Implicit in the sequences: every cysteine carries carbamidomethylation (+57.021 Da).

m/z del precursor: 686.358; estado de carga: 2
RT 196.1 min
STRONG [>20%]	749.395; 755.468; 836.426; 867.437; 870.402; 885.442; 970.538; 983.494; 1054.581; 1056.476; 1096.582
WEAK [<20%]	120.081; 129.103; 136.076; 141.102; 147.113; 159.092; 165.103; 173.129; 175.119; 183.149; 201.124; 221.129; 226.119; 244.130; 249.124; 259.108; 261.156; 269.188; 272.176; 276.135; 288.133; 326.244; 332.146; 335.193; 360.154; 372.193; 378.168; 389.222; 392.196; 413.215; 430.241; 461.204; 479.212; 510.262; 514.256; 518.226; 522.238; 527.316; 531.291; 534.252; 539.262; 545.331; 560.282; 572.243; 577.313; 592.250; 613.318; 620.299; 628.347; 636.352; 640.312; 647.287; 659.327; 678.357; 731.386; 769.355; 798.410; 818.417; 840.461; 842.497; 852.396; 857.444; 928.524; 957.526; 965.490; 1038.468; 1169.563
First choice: FQLFSATFPSAR
Conf.: 99%
Modified residues: none; Formula: C65H94N16O17; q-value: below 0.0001; Neutral mass: 1370.701 Da
Fragment matches: imm(F) (120.081); y1 (175.119); int. TF-CO (221.129); int. TF (249.124); b2-NH3 (259.108); b2 (276.135); b3-NH3 (372.193); b3 (389.222); y4-NH3 (413.215); y4 (430.241); y5-NH3 (560.282); y5 (577.313); y6 (678.357); y7-H2O (731.386); y7 (749.395); y8-H2O (818.417); y8 (836.426); y9-H2O (965.490); y9 (983.494); y10 (1096.582)

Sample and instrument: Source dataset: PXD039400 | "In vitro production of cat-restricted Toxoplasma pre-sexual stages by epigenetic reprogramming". The study covers Homo sapiens and Toxoplasma gondii RH. The sample: strain: RH AP2XII-1 mAID / AP2XI-2 mAID; material: infected human foreskin fibroblast cells; genotype: AP2XII-1 and AP2XI-2 conditional double knockdown (auxin-inducible degron); treatment: indole-3-acetic acid (AP2 depletion); time: 48 h; medium: DMEM with 10% fetal bovine serum. Digestion enzyme: trypsin. MS/MS acquired on Q Exactive HF.